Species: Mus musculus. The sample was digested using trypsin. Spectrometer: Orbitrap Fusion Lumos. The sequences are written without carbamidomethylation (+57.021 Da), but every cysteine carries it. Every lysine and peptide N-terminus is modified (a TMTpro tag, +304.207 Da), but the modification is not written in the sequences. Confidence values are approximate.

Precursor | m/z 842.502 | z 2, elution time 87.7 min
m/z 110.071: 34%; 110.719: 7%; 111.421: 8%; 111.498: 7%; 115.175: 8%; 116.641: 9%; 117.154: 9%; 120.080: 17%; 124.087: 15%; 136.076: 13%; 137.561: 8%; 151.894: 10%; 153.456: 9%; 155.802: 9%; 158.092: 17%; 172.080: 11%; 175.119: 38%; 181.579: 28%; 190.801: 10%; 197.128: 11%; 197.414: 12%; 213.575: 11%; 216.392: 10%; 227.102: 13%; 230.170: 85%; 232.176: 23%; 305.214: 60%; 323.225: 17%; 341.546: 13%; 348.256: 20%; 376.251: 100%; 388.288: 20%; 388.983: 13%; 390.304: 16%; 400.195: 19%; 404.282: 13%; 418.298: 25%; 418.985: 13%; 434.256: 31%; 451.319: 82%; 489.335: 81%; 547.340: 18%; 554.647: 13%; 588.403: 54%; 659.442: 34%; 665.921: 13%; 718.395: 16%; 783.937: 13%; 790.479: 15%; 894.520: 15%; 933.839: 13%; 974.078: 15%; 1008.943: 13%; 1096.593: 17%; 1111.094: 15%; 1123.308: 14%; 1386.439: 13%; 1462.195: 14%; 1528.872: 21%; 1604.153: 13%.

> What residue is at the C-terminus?
Lysine, written K.

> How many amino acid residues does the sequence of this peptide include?
Its length is 10 residues.

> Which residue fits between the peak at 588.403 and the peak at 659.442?
A residue mass of 71.037, that of alanine (A), matches the observed gap of 71.039.

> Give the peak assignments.
whole tag 305.214
a1+ 348.256
b1+ 376.251
y1+ 451.319
b2+ 489.335
b3+ 588.403
b4+ 659.442
b5+ 790.479
y5+ 894.520
y7+ 1096.593

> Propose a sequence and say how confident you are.
* ALVAMNESLK (98%)

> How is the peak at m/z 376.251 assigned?
m/z 376.251 is labelled b1+, which refers to the first residue (A), charge 1+.

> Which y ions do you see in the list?
y1, y5 and y7.

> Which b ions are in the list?
b1, b2, b3, b4 and b5.